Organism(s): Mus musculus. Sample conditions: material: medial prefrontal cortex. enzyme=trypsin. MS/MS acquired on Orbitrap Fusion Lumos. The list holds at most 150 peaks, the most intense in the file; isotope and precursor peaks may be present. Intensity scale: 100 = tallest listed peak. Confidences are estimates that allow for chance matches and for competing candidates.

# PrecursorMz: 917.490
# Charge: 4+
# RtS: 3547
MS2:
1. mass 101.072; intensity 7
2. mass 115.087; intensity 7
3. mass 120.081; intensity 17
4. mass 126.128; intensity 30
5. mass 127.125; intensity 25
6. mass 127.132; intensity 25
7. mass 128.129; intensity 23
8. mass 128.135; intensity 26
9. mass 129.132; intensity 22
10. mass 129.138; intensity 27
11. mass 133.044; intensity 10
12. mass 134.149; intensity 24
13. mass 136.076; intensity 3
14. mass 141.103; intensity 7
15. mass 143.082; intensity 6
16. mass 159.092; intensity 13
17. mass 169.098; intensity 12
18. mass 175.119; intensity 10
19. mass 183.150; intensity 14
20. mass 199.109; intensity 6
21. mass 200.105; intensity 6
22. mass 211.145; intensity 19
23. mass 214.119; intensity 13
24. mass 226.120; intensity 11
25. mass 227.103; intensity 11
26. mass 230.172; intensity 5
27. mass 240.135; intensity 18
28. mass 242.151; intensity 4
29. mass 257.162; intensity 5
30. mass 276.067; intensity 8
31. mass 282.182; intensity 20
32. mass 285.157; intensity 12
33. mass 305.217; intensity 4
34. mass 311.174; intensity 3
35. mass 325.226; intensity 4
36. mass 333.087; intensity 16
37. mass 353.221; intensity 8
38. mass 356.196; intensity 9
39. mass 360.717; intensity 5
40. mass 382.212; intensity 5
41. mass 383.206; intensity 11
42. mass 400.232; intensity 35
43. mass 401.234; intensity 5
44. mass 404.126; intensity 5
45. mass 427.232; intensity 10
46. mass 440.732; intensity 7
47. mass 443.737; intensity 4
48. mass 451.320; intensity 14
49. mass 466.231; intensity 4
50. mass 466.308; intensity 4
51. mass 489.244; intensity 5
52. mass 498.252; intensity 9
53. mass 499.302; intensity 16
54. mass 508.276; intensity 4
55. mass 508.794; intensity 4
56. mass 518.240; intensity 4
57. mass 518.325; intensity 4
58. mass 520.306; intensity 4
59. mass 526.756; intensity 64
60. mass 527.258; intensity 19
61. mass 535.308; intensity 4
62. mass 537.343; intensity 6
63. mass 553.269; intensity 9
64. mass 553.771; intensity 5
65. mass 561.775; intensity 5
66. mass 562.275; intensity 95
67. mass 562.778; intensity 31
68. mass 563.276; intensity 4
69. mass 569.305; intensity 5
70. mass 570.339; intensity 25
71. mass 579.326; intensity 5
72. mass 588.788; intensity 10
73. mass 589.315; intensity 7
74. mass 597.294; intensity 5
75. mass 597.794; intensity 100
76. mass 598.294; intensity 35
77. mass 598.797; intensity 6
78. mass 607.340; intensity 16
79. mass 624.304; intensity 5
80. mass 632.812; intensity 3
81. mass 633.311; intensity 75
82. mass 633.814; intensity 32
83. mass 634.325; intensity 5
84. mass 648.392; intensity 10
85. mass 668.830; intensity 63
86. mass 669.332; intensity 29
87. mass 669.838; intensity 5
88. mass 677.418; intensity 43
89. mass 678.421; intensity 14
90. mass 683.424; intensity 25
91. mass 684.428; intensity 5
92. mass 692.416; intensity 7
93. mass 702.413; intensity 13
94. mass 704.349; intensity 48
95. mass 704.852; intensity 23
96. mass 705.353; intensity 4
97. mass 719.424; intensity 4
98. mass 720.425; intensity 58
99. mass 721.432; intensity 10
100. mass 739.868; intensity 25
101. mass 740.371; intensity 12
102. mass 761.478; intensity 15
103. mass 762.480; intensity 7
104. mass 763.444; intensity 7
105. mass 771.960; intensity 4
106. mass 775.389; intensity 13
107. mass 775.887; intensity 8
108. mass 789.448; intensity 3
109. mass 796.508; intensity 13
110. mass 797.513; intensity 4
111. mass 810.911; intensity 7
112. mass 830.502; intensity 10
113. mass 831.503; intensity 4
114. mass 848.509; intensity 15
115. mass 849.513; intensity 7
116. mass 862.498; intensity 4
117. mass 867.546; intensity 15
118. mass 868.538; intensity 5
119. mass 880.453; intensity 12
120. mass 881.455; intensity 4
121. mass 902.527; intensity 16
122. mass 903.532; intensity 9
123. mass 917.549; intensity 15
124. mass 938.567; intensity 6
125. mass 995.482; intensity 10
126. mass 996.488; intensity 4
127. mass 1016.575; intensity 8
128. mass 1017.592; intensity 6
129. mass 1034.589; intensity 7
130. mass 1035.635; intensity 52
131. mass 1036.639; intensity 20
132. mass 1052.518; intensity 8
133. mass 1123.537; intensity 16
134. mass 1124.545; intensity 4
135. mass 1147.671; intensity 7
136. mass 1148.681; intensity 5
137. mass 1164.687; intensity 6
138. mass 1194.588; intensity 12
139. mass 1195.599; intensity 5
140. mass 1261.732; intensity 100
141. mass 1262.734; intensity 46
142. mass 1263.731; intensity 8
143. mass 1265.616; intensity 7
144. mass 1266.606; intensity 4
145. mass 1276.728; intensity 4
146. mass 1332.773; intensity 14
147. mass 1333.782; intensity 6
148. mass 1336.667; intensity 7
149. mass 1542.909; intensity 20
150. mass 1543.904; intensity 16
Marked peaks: immonium F 120.081, reporter ion 126.128, reporter ion 127.125, reporter ion 127.132, reporter ion 128.129, reporter ion 128.135, reporter ion 129.132, reporter ion 129.138, immonium C(cam) 133.044, reporter ion 134.149, y1 175.119, internal-GAA 200.105, internal-AAA 214.119, internal-PGA 226.120, internal-PAA 240.135, internal-PLA 282.182, internal-AAAA 285.157, cleaved tag 305.217, internal-C(cam)DG 333.087, internal-PAAL 353.221, y4-NH3 383.206, y4 400.232, y4 isotope 401.234, internal-C(cam)DGA 404.126, internal-PEPAA 466.231, internal-PAALL 466.308, y5 499.302, internal-PLAPE 508.276, y11²⁺ 518.325, b2 520.306, internal-PAALLA 537.343, y6 570.339, b3 607.340, y7 683.424, y7 isotope 684.428, b4-H2O 702.413, b4 720.425, b4 isotope 721.432, y16-NH3²⁺ 763.444, y16²⁺ 771.960, y8 796.508, y8 isotope 797.513, y9 867.546, b5 880.453, b5 isotope 881.455, b6 995.482, b6 isotope 996.488, y11 1035.635, y11 isotope 1036.639, b7 1052.518, b8 1123.537, b8 isotope 1124.545, y12 1164.687, b9 1194.588, b9 isotope 1195.599, y13 1261.732, y13 isotope 1262.734, y13 2nd isotope 1263.731, b10 1265.616, y14 1332.773, y14 isotope 1333.782, b11 1336.667, y16 1542.909, y16 isotope 1543.904
Top hit: (tmtpro)-TNSIC(cam)DGAAAAAAAAAAASGFPLAPEPAALLAVPGAR
Posterior probability: 99%
Modified residues: a TMTpro tag on the N-terminus and carbamidomethylation on C5
Intensity explained: 45%
Bonds covered: 22 of 36
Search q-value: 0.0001
From protein: F-box only protein 41 (Fbxo41, Q6NS60)
Position in protein: 44-80
Species: Mus musculus
Observed mass: 3665.931 Da
Order taken from the database: T1-N2, A12-F21, P22-L23, P27-A28, P34-A36
Apparently also in the isolation window: (tmtpro)-ETLLSWLQAQMQNPQPEK(tmtpro) (3+, m/z 917.17): y1 451.320, b2 535.308, b3 648.392, y3 677.418, b4 761.478, b5 848.509, y5 902.527, y6 1016.575, b6 1034.589, b7 1147.671